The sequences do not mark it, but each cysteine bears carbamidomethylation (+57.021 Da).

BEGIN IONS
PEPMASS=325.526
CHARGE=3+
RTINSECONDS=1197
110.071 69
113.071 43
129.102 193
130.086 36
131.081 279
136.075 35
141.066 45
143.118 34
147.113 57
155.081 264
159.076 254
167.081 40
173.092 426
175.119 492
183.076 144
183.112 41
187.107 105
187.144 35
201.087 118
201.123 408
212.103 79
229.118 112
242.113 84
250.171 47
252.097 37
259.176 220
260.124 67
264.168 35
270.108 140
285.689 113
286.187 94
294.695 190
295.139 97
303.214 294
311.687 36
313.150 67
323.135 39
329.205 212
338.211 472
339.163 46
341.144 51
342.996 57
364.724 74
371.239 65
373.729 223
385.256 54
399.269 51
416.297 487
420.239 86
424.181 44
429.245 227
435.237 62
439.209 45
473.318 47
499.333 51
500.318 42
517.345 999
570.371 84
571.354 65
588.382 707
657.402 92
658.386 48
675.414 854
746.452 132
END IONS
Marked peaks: y1 at 175.119 | y2 at 303.214 | y3 at 416.297 | y4 at 517.345 | y4(2+) at 259.176 | y5 at 588.382 | y5(2+) at 294.695 | y6 at 675.414 | y6(2+) at 338.211 | y7 at 746.452 | y7(2+) at 373.729 | b2 at 229.118 | y2-NH3 at 286.187 | y3-NH3 at 399.269 | y4-H2O at 499.333 | y4-NH3 at 500.318 | y4-H2O(2+) at 250.171 | y5-H2O at 570.371 | y5-NH3 at 571.354 | y5-H2O(2+) at 285.689 | y6-H2O at 657.402 | y6-NH3 at 658.386 | y6-H2O(2+) at 329.205 | y7-H2O(2+) at 364.724 | y8-H2O(2+) at 429.245 | a2 at 201.123 | internal-AS-CO at 131.081 | internal-AS-H2O at 141.066 | internal-AT-H2O at 155.081 | internal-AS at 159.076 | internal-AT at 173.092 | internal-EA-H2O at 183.076 | internal-EA at 201.087 | internal-SAT-H2O at 242.113 | internal-SAT at 260.124
Peptide call: VEASATLKR - 99%
Formula: C41H75N13O14
Monoisotopic mass: 973.5556 Da
Intensity explained: 83%
Backbone bonds with an ion: 7 of 8
Protein match: Caskin-1 (CASKIN1, Q8WXD9)
Taxon: Homo sapiens
Observed mass: 973.556 Da
Order not fixed by the main ion series: V1-E2

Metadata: The material is from Homo sapiens. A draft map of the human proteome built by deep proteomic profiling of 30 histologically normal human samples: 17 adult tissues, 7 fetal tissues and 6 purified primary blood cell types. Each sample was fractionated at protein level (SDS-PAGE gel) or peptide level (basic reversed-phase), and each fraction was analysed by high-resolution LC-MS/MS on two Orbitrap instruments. Sample conditions: clinical group: histologically normal; time: adult; material: frontal cortex; extract: basic reversed-phase peptide fractionation; method: basic reversed-phase fractionation, LTQ Orbitrap Elite; fraction: 09. Enzymatic digestion was performed using trypsin. The peptide ions were fragmented by HCD.